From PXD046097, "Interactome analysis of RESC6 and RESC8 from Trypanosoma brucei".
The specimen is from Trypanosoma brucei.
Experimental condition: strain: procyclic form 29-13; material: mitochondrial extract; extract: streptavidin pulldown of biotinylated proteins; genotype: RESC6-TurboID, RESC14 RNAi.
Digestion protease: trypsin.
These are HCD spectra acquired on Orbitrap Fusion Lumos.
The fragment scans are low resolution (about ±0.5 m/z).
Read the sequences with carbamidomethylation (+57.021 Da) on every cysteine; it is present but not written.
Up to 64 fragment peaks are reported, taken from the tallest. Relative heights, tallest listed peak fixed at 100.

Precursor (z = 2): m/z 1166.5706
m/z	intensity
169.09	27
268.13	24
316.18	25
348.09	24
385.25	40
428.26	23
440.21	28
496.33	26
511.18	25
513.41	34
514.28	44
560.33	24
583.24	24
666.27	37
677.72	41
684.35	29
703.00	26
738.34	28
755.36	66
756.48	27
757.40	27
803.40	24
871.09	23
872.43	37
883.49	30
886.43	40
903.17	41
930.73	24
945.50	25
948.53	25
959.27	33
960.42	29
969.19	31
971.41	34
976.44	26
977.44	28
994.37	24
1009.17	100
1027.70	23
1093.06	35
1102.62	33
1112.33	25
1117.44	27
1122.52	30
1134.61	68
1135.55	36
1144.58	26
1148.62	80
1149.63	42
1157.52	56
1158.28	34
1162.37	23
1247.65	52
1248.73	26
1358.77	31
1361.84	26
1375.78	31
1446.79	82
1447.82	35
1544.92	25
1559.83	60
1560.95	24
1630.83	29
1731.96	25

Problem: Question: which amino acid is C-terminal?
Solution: The residue is lysine (K).

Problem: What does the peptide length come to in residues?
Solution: 21 residues long.

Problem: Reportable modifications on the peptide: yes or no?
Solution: Affirmative: acetylation on the N-terminus.

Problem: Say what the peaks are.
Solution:
385.25	y3
513.41	y4
757.40	y6
872.43	y7
971.41	y8
1134.61	y9
1247.65	y10
1375.78	y11
1446.79	y12
1559.83	y13
1630.83	y14
1731.96	y15
1009.17	y18²⁺
316.18	b3
514.28	b5
886.43	b9
583.24	b6-H2O
684.35	b7-H2O
755.36	b8-H2O
496.33	y4-NH3 or b5-H2O
1157.52	prec-H2O²⁺
756.48	b8-H2O isotope
1135.55	y9 isotope
1248.73	y10 isotope
1447.82	y12 isotope
1560.95	y13 isotope

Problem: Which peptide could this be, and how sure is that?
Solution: [Acetyl]-SADPTSTALAQLYVDEDKTHK
Reliability: almost certain, 99%

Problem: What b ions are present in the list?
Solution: b3, b5 and b9.

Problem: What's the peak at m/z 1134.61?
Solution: The ion observed at m/z 1134.61 is y9. It represents the last 9 residues (YVDEDKTHK), charge 1+.

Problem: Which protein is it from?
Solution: Uncharacterized protein (Tb11.01.6510, Q381U7), residues 2 to 22.

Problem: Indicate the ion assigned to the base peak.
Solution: Identity of m/z 1009.17: y18²⁺ - the last 18 residues (PTSTALAQLYVDEDKTHK), charge 2+.